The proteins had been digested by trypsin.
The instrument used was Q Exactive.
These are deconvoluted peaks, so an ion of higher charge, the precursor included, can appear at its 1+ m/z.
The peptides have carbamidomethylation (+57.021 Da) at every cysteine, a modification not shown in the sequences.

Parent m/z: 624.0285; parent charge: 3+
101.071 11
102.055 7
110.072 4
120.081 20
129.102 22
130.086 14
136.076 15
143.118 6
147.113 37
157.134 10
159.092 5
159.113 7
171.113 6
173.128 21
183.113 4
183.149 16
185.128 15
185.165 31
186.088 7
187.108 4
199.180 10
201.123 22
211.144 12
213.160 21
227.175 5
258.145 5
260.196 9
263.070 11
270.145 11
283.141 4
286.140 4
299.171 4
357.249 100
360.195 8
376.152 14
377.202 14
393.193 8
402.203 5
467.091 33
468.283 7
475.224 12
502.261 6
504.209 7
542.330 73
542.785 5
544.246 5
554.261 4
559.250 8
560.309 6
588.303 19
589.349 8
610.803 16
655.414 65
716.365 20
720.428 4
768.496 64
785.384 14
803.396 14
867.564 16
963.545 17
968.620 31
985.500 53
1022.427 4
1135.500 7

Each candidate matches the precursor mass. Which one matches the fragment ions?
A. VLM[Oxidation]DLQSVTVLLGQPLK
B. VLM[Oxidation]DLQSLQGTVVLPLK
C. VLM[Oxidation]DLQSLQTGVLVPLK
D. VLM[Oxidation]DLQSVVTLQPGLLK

Option A, VLM[Oxidation]DLQSVTVLLGQPLK. b and y ions with a match: 14 for A, 9 for B, 9 for C and 11 for D.

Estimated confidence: 99%
Matched peaks: 101.071 [Q immonium]; 129.102 [y1-H2O]; 130.086 [y1-NH3]; 143.118 [int LG-CO]; 147.113 [y1]; 159.113 [int SV-CO]; 171.113 [int LG]; 173.128 [int VT-CO]; 183.113 [int VT-H2O]; 183.149 [int PL-CO]; 185.165 [a2]; 186.088 [int GQ]; 187.108 [int SV]; 199.180 [int LL-CO]; 201.123 [int VT]; 211.144 [int PL]; 213.160 [b2]; 227.175 [int LL]; 260.196 [y2]; 263.070 [int M[Oxidation]D]; 283.141 [int GQP]; 299.171 [int LGQ]; 357.249 [y3]; 360.195 [b3]; 376.152 [int LM[Oxidation]D]; 468.283 [y4-NH3]; 475.224 [b4]; 504.209 [int M[Oxidation]DLQ]; 542.330 [y5]; 560.309 [a5]; 588.303 [b5]; 655.414 [y6]; 716.365 [b6]; 768.496 [y7]; 785.384 [b7-H2O]; 803.396 [b7]; 867.564 [y8]; 968.620 [y9]; 985.500 [b9-H2O]